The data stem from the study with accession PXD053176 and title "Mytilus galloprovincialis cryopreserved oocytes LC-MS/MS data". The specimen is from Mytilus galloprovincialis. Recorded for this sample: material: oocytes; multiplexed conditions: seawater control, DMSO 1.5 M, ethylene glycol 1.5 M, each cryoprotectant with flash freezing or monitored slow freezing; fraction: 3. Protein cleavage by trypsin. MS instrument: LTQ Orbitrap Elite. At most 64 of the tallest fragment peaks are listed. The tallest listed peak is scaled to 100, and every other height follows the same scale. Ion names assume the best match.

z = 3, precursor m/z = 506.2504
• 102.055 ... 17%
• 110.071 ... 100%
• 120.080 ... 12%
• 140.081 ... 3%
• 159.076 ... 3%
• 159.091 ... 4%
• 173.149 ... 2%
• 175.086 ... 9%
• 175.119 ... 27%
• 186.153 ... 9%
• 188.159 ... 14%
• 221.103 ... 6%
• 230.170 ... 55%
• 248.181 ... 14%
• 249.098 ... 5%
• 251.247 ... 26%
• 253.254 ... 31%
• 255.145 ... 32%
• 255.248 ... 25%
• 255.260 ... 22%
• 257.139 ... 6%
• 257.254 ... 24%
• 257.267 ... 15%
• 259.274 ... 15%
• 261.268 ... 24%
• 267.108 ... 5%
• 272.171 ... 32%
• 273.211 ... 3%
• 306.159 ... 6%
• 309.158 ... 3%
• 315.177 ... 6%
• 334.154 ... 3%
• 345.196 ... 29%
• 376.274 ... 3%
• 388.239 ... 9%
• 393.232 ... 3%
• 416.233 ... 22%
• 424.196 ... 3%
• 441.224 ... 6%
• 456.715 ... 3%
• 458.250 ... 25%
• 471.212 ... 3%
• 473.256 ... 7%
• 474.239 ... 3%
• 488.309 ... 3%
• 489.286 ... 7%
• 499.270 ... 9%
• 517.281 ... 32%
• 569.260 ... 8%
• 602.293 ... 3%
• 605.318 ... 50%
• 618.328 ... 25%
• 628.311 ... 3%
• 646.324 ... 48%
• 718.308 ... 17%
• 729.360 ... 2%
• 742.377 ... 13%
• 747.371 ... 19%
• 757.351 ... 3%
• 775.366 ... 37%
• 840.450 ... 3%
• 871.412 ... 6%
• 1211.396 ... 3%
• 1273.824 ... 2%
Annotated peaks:
y1 +R: 175.119
y2 +P: 272.171
y3 +W: 458.250
y4 +F: 605.318
y5 +H: 742.377
y6 +E: 871.412
b1 +[+229.1629]-D: 345.196
b2 +A: 416.233
b3 +T: 517.281
b4 +E: 646.324
b5 +E: 775.366
b6++ +H: 456.715
y2-NH3: 255.145
y3-NH3: 441.224
b3-H2O: 499.270
b4-H2O: 628.311
b5-H2O: 757.351
a2: 388.239
a3: 489.286
a4: 618.328
a5: 747.371
int(EH-H2O): 249.098
int(EH): 267.108
int(FW-CO): 306.159
int(FW): 334.154
int(HFW): 471.212
Imm-E: 102.055
Imm-H: 110.071
Imm-F: 120.080
Imm-W: 159.091
intact tag: 230.170
Putative peptide: [+229.1629]-DATEEHFWPR [0.99]
PTMs: a TMT 6/10/11-plex tag on the N-terminus; Chemical formula: C66[13C]4H98N17[15N]O20; Monoisotopic mass: 1515.7309 Da; Intensity explained: 67%; Bonds covered: 9 of 9; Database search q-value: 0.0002; Protein's organism: Mytilus galloprovincialis; Precursor neutral mass: 1515.729 Da; Order taken from the database: none